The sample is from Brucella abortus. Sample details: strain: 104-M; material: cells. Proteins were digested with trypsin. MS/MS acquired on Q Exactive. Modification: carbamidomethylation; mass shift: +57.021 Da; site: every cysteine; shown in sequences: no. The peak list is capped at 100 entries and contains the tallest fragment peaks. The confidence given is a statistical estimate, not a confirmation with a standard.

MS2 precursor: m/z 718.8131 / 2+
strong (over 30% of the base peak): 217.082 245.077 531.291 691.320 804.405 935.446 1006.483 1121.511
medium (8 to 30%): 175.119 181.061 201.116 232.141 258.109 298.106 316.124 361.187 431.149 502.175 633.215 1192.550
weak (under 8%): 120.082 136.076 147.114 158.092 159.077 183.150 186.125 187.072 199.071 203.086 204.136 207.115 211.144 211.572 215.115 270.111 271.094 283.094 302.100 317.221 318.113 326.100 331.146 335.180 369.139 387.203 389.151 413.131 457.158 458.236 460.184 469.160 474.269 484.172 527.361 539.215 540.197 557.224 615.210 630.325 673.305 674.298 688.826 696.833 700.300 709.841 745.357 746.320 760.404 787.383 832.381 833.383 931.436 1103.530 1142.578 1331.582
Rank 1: DEADAMICGLEGR
ID confidence: 0.99
Theoretical neutral mass: 1435.6072 Da
Intensity explained: 79%
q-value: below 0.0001
Protein's organism: Brucella abortus
Order taken from the database: D1-E2
Identified fragments: y1-NH3 (158.092), internal AD-CO (159.077), y1 (175.119), internal AD (187.072), internal AM (203.086), y2-NH3 (215.115), a2 (217.082), y2 (232.141), b2 (245.077), internal ADA (258.109), b3-H2O (298.106), internal DAM (318.113), internal ICG (331.146), y3 (361.187), internal ADAM (389.151), b4-H2O (413.131), internal CGLE (460.184), y4 (474.269), b5-H2O (484.172), b5 (502.175), y5 (531.291), b6-H2O (615.210), b6 (633.215), y6-H2O (673.305), y6-NH3 (674.298), y6 (691.320), y7-NH3 (787.383), y7 (804.405), y8 (935.446), y9 (1006.483), y10 (1121.511), y11 (1192.550)